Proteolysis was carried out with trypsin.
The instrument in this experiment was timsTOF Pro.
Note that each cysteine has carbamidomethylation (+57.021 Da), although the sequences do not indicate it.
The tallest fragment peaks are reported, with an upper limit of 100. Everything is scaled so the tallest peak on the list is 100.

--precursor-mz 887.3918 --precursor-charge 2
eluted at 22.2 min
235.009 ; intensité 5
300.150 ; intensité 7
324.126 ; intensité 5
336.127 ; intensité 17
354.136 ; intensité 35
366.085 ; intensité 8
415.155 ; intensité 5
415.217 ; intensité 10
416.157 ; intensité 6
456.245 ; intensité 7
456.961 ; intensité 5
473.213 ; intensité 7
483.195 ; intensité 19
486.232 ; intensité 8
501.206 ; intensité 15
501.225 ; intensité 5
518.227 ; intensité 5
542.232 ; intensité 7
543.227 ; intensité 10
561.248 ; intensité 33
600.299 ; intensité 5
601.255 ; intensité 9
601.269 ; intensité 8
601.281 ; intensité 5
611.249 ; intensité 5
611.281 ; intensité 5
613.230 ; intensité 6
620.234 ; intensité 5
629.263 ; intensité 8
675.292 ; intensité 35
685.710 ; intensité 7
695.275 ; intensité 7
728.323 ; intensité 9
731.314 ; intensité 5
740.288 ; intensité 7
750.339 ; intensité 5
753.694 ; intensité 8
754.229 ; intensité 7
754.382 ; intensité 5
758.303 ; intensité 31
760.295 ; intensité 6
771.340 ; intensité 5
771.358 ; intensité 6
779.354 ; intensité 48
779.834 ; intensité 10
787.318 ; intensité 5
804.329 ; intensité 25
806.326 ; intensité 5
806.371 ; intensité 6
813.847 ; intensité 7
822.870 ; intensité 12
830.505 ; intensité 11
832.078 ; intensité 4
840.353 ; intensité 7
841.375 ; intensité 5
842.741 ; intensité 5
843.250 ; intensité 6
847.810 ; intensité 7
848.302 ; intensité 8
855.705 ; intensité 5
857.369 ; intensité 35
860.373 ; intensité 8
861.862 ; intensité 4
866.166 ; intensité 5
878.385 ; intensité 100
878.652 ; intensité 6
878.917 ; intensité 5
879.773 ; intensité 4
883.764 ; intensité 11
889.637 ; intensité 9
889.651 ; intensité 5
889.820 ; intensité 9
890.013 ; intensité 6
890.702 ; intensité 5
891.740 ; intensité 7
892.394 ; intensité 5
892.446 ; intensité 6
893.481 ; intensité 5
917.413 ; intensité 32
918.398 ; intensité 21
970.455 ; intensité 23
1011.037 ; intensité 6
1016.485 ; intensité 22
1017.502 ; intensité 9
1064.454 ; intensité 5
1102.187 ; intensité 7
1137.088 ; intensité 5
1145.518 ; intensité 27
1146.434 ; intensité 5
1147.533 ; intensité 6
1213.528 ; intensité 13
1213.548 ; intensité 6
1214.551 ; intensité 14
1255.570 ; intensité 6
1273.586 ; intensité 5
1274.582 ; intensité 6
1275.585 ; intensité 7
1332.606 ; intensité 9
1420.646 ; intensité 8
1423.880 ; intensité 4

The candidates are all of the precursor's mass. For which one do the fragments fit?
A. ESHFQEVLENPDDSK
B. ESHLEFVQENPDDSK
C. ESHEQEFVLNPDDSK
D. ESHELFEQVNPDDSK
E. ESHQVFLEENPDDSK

Best fit: A
The b and y ions that match come to 17 for A, 9 for B, 9 for C, 7 for D and 10 for E.

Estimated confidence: firm, 99%
Peak labels: 336.127 = b(3)-H2O, 354.136 = b(3), 456.245 = int VLEN, 473.213 = a(4), 483.195 = b(4)-H2O, 501.206 = b(4), 542.232 = int HFQE, 543.227 = y(5)-H2O, 561.248 = y(5), 601.269 = a(5), 611.249 = b(5)-H2O, 629.263 = b(5), 675.292 = y(6), 740.288 = b(6)-H2O, 758.303 = b(6), 779.354 = y(13)(2+), 804.329 = y(7), 822.870 = y(14)(2+), 840.353 = b(7)-NH3, 857.369 = b(7), 878.385 = precursor-H2O(2+), 917.413 = y(8), 970.455 = b(8), 1016.485 = y(9), 1145.518 = y(10), 1213.548 = b(10), 1255.570 = y(11)-H2O, 1273.586 = y(11), 1274.582 = y(11) M+1, 1275.585 = y(11) M+2, 1420.646 = y(12)